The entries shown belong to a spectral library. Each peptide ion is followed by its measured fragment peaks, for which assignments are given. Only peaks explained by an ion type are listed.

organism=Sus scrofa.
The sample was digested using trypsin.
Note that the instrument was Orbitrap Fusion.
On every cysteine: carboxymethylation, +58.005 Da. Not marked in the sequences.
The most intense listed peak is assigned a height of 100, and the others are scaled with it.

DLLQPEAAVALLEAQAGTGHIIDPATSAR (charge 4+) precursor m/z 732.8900
602.332(100) y6,
847.934(83) y17^2,
201.125(58) a2,
904.479(58) y18^2,
229.120(50) b2,
783.410(49) y16^2,
997.039(44) y20^2 13C,
683.863(39) y14^2,
648.847(35) y13^2 13C,
648.342(29) y13^2,
342.206(28) b3,
839.432(28) y17-H2O^2 13C,
1008.544(27) b10,
1121.627(26) b11,
717.357(24) y7,
739.377(22) y15-NH3^2,
996.530(21) y20^2,
830.440(21) y8,
470.263(20) b4,
838.933(20) y17-H2O^2,
539.287(18) PEAAVA internal,
961.020(17) y19^2,
943.517(16) y9,
298.143(15) PEA internal
Assignment confidence: almost certain

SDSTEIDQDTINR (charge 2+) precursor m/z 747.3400
861.407(100) y7,
974.490(71) y8,
1103.532(30) y9,
618.321(18) y5,
502.179(17) b5-H2O,
520.190(14) b5,
503.295(13) y4,
373.135(12) b4-H2O,
203.066(12) b2,
289.162(12) y2,
1204.581(10) y10,
300.119(9) STE-H2O internal,
729.348(8) y6-NH3,
844.382(7) y7-NH3,
272.088(6) b3-H2O,
175.118(6) y1,
290.098(6) b3,
318.130(5) STE internal,
402.247(5) y3,
1085.528(5) y9-H2O,
633.271(5) b6,
231.098(5) TE internal,
615.265(5) b6-H2O,
1291.609(4) y11,
957.466(4) y8-NH3,
175.071(4) a2
Assignment confidence: almost certain

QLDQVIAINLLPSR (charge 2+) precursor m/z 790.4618
996.632(100) y9,
883.547(96) y8,
1095.702(72) y10,
781.967(69) prec-H2O^2 13C,
1338.788(64) y12,
781.466(61) prec-H2O^2,
359.209(57) y3,
468.216(51) b4-NH3,
567.286(41) b5-NH3,
244.096(40) DQ internal,
699.423(34) y6,
214.157(34) a2,
812.510(28) y7,
585.380(28) y5,
1223.758(24) y11,
357.182(22) b3,
339.171(21) b3-H2O,
175.121(19) y1,
242.153(18) b2,
472.293(15) y4,
680.372(13) b6-NH3,
224.142(13) b2-H2O,
216.100(11) DQ-CO internal,
342.183(10) y3-NH3,
343.168(10) DQV internal,
566.300(10) b5-H2O
Assignment confidence: almost certain

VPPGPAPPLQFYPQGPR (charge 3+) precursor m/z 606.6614
554.305(100) y5,
864.435(74) y7,
519.292(66) b6,
954.539(36) b10,
717.367(34) y6,
826.481(34) b9,
992.494(29) y8,
277.656(21) y5^2,
1101.609(19) b11,
616.345(19) b7,
650.345(15) y11^2,
436.256(12) PPLQ internal,
420.225(10) PPGPA internal,
975.467(9) y8-NH3,
798.489(8) a9,
811.427(6) y15^2,
1300.688(6) y11 13C,
169.133(6) a2,
329.193(6) y3,
1299.677(5) y11,
359.188(5) y6^2,
1202.631(5) y10,
175.118(5) y1,
491.297(4) a6
Assignment confidence: highly likely